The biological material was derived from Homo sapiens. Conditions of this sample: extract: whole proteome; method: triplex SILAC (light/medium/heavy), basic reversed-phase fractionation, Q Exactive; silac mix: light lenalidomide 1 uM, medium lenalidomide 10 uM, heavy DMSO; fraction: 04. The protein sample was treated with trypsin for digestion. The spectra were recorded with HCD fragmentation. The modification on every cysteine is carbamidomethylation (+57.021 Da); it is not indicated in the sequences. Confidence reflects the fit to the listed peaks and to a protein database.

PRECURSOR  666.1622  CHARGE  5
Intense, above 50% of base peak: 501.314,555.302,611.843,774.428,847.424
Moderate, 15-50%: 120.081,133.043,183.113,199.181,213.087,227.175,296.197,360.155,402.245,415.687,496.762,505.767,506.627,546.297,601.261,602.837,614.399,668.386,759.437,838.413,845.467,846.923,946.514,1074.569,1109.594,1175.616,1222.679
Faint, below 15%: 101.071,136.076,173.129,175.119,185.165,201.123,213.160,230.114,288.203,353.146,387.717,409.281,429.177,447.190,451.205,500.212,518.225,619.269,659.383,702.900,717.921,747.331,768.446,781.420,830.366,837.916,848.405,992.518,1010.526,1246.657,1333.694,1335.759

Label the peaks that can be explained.
175.119: y1 +R, 288.203: y2 +L, 402.245: y3 +N, 501.314: y4 +V, 614.399: y5 +L, 774.428: y6 +C, 387.717: y6^2, 845.467: y7 +A, 946.514: y8 +T, 1074.569: y9 +Q, 1175.616: y10 +T, 1246.657: y11 +A, 1333.694: y12 +S, 846.923: y15^2 +PDF, 227.175: b2 +II, 781.420: b7, 1010.526: b9 +QT, 505.767: b9^2, 1109.594: b10 +V, 555.302: b10^2, 1222.679: b11 +L, 611.843: b11^2, 1335.759: b12 +L, 668.386: b12^2, 717.921: b13^2 +V, 768.446: b14^2 +T, 837.916: y15-H2O^2, 838.413: y15-NH3^2, 992.518: b9-H2O, 496.762: b9-H2O^2, 546.297: b10-H2O^2, 602.837: b11-H2O^2, 659.383: b12-H2O^2, 759.437: b14-H2O^2, 199.181: a2, 173.129: int(TV-CO), 183.113: int(TV-H2O), 185.165: int(VL-CO), 201.123: int(TV), 213.087: int(PD), 213.160: int(VL), 230.114: int(QT), 360.155: int(PDF), 447.190: int(PDFS), 518.225: int(PDFSA), 619.269: int(PDFSAT), 101.071: imm(Q), 120.081: imm(F), 133.043: imm(C(cam)), 847.424: y15^2 iso1

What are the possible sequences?
IIRGPEDQTVLLVTVPDFSATQTACLVNLR
Match confidence: 99%